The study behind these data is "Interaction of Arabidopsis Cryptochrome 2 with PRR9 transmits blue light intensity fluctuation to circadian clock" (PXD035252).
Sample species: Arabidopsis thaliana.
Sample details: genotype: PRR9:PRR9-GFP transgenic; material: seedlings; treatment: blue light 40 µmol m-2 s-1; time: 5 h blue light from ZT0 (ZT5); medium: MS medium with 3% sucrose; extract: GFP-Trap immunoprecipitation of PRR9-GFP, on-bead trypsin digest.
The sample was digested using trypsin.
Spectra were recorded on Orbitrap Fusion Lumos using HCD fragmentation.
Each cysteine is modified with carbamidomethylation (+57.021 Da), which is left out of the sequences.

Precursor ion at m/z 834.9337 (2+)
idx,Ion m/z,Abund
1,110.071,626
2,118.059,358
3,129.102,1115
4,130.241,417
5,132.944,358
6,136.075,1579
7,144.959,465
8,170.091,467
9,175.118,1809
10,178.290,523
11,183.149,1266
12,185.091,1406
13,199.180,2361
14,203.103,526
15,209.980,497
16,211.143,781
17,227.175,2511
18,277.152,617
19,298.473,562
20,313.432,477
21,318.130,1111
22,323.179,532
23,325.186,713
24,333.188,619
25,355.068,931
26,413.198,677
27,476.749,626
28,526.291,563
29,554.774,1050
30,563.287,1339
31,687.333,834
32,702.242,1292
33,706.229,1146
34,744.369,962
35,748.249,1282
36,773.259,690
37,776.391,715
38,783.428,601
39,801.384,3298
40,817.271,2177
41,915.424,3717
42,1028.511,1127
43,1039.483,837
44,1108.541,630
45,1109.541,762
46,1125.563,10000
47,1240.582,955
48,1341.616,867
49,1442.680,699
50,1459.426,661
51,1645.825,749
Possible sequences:
- LLTTDPLNGGGPAEASR (confident)
Modified residues: none
Chemical formula: C70H117N21O26
Monoisotopic mass: 1667.8479 Da
Mass error: +3.0 ppm
Matched intensity: 66%
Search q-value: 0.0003
Measured neutral mass: 1667.853 Da
Peak annotations: 175.118 y(1), 183.149 PL-CO internal, 185.091 TT-H2O internal, 199.180 a(2), 203.103 TT internal, 211.143 PL internal, 227.175 b(2), 318.130 TTD internal, 325.186 PLN internal, 333.188 y(3), 526.291 b(5)-H2O, 554.774 y(12)-NH3 2+, 563.287 y(12) 2+, 687.333 y(7), 744.369 y(8), 801.384 y(9), 915.424 y(10), 1028.511 y(11), 1108.541 y(12)-NH3, 1109.541 y(12)-NH3 isotope, 1125.563 y(12), 1240.582 y(13), 1341.616 y(14), 1442.680 y(15)